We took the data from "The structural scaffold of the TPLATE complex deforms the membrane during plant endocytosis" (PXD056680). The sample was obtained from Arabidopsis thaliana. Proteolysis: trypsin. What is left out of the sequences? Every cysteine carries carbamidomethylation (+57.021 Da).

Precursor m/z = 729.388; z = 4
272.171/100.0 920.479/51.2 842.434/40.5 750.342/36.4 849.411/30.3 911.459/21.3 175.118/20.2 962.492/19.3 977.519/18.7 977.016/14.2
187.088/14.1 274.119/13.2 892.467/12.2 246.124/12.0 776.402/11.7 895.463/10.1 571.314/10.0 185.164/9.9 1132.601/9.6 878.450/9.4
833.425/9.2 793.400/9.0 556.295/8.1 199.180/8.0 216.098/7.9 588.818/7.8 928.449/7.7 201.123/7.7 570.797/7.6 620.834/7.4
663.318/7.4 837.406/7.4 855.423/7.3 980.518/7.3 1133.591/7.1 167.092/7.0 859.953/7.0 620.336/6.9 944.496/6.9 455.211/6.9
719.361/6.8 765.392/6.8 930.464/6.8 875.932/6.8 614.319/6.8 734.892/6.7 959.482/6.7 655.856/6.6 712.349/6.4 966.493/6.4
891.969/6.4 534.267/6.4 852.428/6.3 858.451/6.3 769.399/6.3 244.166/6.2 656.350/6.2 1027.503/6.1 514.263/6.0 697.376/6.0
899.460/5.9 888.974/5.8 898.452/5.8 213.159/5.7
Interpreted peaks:
175.118 y1 +R
272.171 y2 +P
534.267 y4 +FD
663.318 y5 +E
750.342 y6 +S
849.411 y7 +V
962.492 y8 +I
1132.601 y10 +GI
455.211 b4
793.400 b7 +PLQ
1027.503 b9 +PH
514.263 b9(2+)
570.797 b10(2+) +L
620.336 b11(2+) +V
655.856 b12(2+) +A
734.892 b14(2+) +TG
842.434 b16(2+) +TN
891.969 b17(2+) +V
920.479 b18(2+) +G
977.016 b19(2+) +I
697.376 b13-H2O(2+)
776.402 b15-H2O(2+)
833.425 b16-H2O(2+)
185.164 int LV-CO
213.159 int LV
216.098 int TN
620.834 b11(2+) iso1
892.467 b17(2+) iso1
977.519 b19(2+) iso1
ID: M[Oxidation]VAHPLQPHLVATGTNVGIIVSEFDPR
Confidence: 98%
Other contenders: none
Mods: oxidation on M1 | Formula: C130H208N36O38S | Theoretical neutral mass: 2913.5171 Da | Cleavages seen: 17 of 26 | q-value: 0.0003 | Residues whose order the peaks leave open: M1-H4, P5-Q7, P8-H9, T13-G14, T15-N16, F24-D25